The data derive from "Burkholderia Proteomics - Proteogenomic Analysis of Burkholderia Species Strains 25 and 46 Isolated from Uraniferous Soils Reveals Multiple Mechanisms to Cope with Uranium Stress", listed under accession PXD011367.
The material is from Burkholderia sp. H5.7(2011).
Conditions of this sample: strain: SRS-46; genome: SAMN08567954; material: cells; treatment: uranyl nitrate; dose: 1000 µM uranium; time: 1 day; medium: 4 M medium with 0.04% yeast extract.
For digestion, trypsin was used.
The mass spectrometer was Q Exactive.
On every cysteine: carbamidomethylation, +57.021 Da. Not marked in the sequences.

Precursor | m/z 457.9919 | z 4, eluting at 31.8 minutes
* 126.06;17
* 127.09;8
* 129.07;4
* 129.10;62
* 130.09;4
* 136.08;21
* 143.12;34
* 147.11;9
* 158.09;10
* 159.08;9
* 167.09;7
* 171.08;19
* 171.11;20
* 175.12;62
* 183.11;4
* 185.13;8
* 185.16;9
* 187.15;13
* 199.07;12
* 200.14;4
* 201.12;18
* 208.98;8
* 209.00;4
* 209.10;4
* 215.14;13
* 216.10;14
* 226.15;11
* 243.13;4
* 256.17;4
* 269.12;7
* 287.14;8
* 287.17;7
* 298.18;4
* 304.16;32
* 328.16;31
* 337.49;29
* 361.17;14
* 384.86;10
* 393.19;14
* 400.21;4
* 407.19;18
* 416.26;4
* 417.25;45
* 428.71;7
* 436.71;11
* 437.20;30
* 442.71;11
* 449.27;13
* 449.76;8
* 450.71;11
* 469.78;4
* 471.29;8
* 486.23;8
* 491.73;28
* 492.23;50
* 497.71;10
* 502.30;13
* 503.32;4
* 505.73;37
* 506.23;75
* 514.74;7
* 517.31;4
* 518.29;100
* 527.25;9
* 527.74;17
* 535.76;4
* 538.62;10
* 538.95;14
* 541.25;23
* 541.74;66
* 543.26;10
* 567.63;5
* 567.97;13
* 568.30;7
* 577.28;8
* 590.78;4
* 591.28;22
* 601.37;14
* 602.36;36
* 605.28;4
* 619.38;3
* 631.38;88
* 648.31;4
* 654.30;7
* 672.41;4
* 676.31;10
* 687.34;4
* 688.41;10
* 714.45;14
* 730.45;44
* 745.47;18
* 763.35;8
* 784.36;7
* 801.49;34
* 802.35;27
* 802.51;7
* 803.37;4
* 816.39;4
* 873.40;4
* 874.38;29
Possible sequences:
#1 QSGGRGQYGHAVITLER | firm, 99%
Mods: none; Precursor mass error: +2.5 ppm; Explained intensity: 52%; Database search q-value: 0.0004; From protein: Elongation factor G (fusA, A0A0J5VT33); Stretches of unproven order: G3-G6, Q7-G9
Labelled peaks: 175.12 y1, 304.16 y2, 417.25 y3, 518.29 y4, 631.38 y5, 730.45 y6, 469.78 y8^2, 538.62 y15^3, 567.63 y16^3, 216.10 b2, 543.26 b6, 514.74 b10^2, 158.09 y1-NH3, 287.14 y2-NH3, 400.21 y3-NH3, 199.07 b2-NH3, 654.30 b7-NH3, 873.40 b9-H2O, 874.38 b9-NH3, 437.20 b9-H2O^2, 505.73 b10-H2O^2, 506.23 b10-NH3^2, 541.25 b11-H2O^2, 541.74 b11-NH3^2, 590.78 b12-H2O^2, 591.28 b12-NH3^2, 143.12 AV-CO internal, 171.11 AV internal, 187.15 IT-CO internal, 209.10 HA internal, 215.14 IT internal, 243.13 LE internal, 136.08 imm Y, 538.95 y15^3 M+1